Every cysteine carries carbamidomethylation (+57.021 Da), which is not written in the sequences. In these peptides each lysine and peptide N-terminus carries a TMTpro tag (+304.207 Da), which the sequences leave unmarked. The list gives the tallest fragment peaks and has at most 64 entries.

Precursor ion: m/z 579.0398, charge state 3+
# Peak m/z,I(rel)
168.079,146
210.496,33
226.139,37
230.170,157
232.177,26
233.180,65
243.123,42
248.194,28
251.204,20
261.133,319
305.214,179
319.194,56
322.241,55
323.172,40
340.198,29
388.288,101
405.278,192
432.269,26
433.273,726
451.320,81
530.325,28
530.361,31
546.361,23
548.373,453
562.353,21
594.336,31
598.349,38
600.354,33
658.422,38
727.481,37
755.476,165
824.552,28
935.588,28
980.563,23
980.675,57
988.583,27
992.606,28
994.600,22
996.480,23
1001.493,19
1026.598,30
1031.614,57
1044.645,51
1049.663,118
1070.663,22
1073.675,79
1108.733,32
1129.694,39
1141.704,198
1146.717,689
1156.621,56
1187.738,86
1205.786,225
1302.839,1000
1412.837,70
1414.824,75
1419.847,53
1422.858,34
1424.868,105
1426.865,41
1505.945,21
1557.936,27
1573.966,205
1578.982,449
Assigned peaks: 451.320 is y1, 548.373 is y2, 980.675 is y3, 1108.733 is y4, 1205.786 is y5, 1302.839 is y6, 433.273 is b1, 530.325 is b2, 1187.738 is b5, 530.361 is y2-18, 546.361 is y4-17^2, 405.278 is a1, 323.172 is internal PPQ, 658.422 is internal PQK, 755.476 is internal PPQK, 305.214 is tag ion
Top hit: QPPQKPK
Probability correct: 99%
Close rivals: none
Modified residues: only the fixed ones
Elemental formula: C61[13C]21H138N14[15N]6O19
Precursor mass error: +0.1 ppm
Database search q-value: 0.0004
Precursor neutral mass: 1734.098 Da
Residues whose order the peaks leave open: none

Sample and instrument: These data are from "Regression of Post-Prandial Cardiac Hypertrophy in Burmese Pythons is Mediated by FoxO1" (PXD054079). This sample is of Python bivittatus origin. Sample details: material: heart ventricle tissue; mixed: pooled feeding timepoints (TMT multiplex). Digestion of the proteins employed trypsin. Run on Q Exactive HF-X. Peaks come from MaxQuant's processed lists, in which most multiply charged fragments are given as 1+.